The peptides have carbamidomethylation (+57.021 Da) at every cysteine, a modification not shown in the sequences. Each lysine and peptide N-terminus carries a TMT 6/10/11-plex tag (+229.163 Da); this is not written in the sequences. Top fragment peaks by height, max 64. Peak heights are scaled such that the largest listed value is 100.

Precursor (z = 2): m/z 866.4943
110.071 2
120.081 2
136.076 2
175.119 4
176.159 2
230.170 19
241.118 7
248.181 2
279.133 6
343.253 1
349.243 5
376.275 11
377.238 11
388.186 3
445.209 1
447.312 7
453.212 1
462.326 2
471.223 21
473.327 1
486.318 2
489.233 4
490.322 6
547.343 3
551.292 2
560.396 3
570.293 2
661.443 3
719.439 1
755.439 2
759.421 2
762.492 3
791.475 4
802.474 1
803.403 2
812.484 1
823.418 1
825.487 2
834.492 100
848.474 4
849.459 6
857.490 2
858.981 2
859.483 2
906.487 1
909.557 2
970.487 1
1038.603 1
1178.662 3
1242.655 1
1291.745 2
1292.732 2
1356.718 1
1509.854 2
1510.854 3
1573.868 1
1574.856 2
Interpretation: FLGM(ox)EFTTLAK
Confidence: almost certain, 99%
Next best: none found
Formula: C75[13C]8H132N14[15N]2O21S | Precursor error: +3.3 ppm | Intensity explained: 65% | Backbone bonds with an ion: 10 of 10 | Precursor neutral mass: 1730.974 Da | Stretches of unproven order: none
Ion assignments: 376.275 [y1], 447.312 [y2], 560.396 [y3], 661.443 [y4], 762.492 [y5], 909.557 [y6], 1038.603 [y7], 1242.655 [y9], 377.238 [b1], 490.322 [b2], 547.343 [b3], 823.418 [b5], 970.487 [b6], 1178.662 [y9-CH4SO], 1291.745 [y10-CH4SO], 759.421 [b5-CH4SO], 906.487 [b6-CH4SO], 349.243 [a1], 462.326 [a2], 834.492 [parent-CH4SO++], 857.490 [parent-H2O++], 120.081 [F immonium], 230.170 [cleaved tag]

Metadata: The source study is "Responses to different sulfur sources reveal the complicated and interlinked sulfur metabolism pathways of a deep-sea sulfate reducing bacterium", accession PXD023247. Taxon: Oceanidesulfovibrio marinus. Sample conditions: run type: fraction series; strain: CS1; material: cells. Protease for the digest: trypsin. Instrument used: Q Exactive Plus. Fragmentation used: HCD.